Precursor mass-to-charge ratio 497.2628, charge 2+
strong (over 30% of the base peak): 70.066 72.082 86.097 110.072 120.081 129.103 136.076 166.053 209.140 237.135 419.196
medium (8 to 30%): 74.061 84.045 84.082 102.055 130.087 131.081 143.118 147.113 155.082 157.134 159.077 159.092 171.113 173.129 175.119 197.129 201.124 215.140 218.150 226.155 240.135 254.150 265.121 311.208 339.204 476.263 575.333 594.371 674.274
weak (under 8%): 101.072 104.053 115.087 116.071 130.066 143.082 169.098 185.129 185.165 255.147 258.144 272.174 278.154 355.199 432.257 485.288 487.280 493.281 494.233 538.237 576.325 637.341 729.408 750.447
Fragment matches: 70.066 [P immonium], 72.082 [V immonium], 102.055 [y1-CH4SO], 104.053 [M immonium], 110.072 [H immonium], 166.053 [y1], 201.124 [y2-CH4SO], 209.140 [a2], 237.135 [b2], 240.135 [internal PAA], 254.150 [internal VPG], 258.144 [y3-CH4SO], 265.121 [y2], 339.204 [internal VPAA], 355.199 [y4-CH4SO], 419.196 [y4], 476.263 [b5], 493.281 [internal PAAVPG], 575.333 [b6], 729.408 [b8]
Proposed sequence: HVPAAVPGVM(+15.99) (very high)
PTMs: oxidation on M10; Calculated mass: 992.5113 Da; Precursor error: -0.3 ppm; Cleavages seen: 5 of 9; Protein match: Fructose-bisphosphate aldolase (FBA1, D7FNZ9); Protein positions: 295-304; Organism: Ectocarpus siliculosus; Precursor neutral mass: 992.511 Da; Residues whose order the peaks leave open: H1-V2, P3-A5, P7-G8

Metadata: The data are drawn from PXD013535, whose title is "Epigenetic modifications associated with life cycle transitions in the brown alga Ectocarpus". The sample originates from Ectocarpus siliculosus. Sample details: strain: Ec32; material: histones from isolated nuclei; extract: acid-extracted histones, SDS-PAGE gel band, protease digest. Digestion enzyme: trypsin. Instrument = Q Exactive HF-X; fragmentation = HCD.